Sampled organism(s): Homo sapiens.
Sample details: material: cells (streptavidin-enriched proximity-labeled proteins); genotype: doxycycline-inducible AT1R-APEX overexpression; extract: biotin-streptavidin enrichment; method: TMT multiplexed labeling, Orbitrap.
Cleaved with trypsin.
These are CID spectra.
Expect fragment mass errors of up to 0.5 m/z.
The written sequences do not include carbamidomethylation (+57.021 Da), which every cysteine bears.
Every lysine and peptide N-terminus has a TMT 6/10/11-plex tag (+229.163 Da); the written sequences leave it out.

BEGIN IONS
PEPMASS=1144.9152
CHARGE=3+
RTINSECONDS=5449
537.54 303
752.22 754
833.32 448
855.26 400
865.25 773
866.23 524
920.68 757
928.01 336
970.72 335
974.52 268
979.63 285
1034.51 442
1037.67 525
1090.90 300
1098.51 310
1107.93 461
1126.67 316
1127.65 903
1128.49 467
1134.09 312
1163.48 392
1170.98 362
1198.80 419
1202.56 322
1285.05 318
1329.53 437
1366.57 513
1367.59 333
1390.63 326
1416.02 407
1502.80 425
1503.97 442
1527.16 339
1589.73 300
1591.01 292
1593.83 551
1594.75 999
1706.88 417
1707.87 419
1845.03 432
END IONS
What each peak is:
ion	m/z
y7	865.25
y9	1037.67
y12	1366.57
y14	1593.83
y15	1706.88
y21++	1170.98
b5	833.32
b9	1163.48
b12	1502.80
b13	1589.73
b15++	920.68
b17++	1034.51
b20++	1198.80
b22++	1285.05
b24++	1416.02
y7 isotope	866.23
y12 isotope	1367.59
b12 isotope	1503.97
y15 isotope	1707.87
Best match: LTCNDTSAALLISHIVQSEIGDFDEALDR
Estimated probability: 90%
Modifications: only the fixed ones
Molecular formula: C144[13C]4H239N38[15N]O52S
Bond coverage: 11 of 28
Order not fixed by the main ion series: L1-D5, T6-A8, V16-Q17, S18-I20, G21-D22, F23-D24, E25-R29